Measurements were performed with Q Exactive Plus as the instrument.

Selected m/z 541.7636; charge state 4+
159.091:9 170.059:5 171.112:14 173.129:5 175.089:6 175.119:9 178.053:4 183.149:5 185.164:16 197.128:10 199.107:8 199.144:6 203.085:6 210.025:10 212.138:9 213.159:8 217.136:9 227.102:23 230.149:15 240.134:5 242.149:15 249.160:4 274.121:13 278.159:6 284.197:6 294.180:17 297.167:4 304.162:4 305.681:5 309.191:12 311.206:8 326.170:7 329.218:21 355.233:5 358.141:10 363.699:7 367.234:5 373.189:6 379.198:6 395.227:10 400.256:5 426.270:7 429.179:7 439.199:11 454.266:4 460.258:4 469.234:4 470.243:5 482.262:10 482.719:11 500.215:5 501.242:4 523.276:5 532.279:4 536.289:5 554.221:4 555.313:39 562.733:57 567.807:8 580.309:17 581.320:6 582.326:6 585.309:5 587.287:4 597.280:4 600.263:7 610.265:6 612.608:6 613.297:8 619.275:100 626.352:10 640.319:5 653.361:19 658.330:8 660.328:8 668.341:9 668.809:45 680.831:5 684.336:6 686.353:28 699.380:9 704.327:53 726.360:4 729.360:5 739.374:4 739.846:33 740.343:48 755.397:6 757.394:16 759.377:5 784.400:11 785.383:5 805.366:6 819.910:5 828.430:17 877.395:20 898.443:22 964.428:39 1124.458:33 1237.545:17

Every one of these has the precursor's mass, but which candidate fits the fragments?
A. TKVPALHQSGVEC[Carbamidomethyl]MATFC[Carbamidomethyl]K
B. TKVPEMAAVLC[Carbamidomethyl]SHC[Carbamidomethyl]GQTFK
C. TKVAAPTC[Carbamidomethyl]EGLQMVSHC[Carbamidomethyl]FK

B

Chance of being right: 0.99
Fragment matches: 171.112: int. AV, 175.089: int. MA-28, 185.164: int. VL-28, 197.128: int. VP, 199.107: int. PE-28, 203.085: int. MA, 212.138: b2-18, 213.159: int. VL, 227.102: int. PE, 230.149: b2, 242.149: int. AAV, 274.121: int. LC[Carbamidomethyl], 278.159: b5^2+, 284.197: int. AVL, 294.180: y2, 311.206: b3-18, 326.170: int. VPE, 329.218: b3, 355.233: int. AAVL, 358.141: int. PEM, 373.189: int. VLC[Carbamidomethyl], 379.198: b7^2+, 395.227: y3, 426.270: b4, 429.179: int. PEMA, 439.199: y7^2+, 454.266: int. KVPE, 482.719: y8^2+, 500.215: int. PEMAA, 554.221: y9-17^2+, 555.313: b5, 562.733: y9^2+, 580.309: y5, 581.320: y5 M+1, 610.265: y10-18^2+, 612.608: y16^3+, 619.275: y10^2+, 668.341: b6-18, 668.809: y11^2+, 686.353: b6, 704.327: y12^2+, 739.374: b7-18, 739.846: y13^2+, 740.343: y6, 757.394: b7, 805.366: y14^2+, 828.430: b8, 877.395: y7, 964.428: y8, 1124.458: y9, 1237.545: y10